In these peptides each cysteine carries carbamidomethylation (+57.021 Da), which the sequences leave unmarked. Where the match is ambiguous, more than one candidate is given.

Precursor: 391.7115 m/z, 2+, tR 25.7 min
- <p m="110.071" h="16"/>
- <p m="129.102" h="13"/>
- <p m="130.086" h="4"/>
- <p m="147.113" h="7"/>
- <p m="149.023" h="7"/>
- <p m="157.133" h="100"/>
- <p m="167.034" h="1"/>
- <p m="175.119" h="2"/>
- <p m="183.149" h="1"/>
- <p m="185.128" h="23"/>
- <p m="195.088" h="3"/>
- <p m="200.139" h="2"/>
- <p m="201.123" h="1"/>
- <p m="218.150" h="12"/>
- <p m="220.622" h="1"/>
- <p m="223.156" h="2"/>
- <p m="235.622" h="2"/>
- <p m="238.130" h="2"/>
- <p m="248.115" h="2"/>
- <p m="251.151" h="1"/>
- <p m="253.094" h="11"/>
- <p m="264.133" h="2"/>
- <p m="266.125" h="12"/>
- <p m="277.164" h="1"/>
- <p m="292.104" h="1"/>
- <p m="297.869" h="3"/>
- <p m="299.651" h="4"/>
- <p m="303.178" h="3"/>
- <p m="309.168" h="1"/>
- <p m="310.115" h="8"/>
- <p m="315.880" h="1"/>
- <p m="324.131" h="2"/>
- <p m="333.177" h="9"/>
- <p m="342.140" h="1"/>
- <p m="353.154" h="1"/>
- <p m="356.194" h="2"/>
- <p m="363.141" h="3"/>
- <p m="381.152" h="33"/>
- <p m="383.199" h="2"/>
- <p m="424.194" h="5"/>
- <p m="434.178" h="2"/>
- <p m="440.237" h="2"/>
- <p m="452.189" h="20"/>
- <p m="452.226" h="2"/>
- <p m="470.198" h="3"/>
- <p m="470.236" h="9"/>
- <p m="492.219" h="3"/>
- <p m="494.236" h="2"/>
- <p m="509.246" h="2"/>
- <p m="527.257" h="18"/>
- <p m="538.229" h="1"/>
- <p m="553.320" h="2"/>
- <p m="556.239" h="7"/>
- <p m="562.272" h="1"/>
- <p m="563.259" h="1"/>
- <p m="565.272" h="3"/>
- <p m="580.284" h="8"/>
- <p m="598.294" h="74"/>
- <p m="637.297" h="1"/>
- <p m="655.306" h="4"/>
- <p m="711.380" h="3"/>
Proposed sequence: AIAGHDAK
Match probability: 99%
Monoisotopic mass: 781.4083 Da
Error: +0.2 ppm
Precursor neutral mass: 781.408 Da
Peptide ends: one end was not made by the enzyme
What each peak is:
  157.133 a_2
  598.294 y_6
  381.152 internal AGHD
  185.128 b_2
  527.257 y_5
  110.071 Imm-H
  129.102 y_1-H2O
  218.150 y_2
  266.125 internal AGH
  253.094 internal HD
  470.236 y_4
  333.177 y_3
  310.115 internal GHD
  580.284 y_6-H2O
  147.113 y_1
  299.651 y_6++
  130.086 y_1-NH3
  565.272 b_6
  195.088 internal GH
  711.380 y_7
  324.131 internal HDA
  264.133 y_5++
  356.194 y_7++
  383.199 prec-NH3++
  452.226 y_4-H2O
  235.622 y_4++
  200.139 y_2-H2O
  509.246 y_5-H2O
  201.123 y_2-NH3

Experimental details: Proteolysis: trypsin. Recorded with HCD fragmentation (instrument: Orbitrap Exploris 480).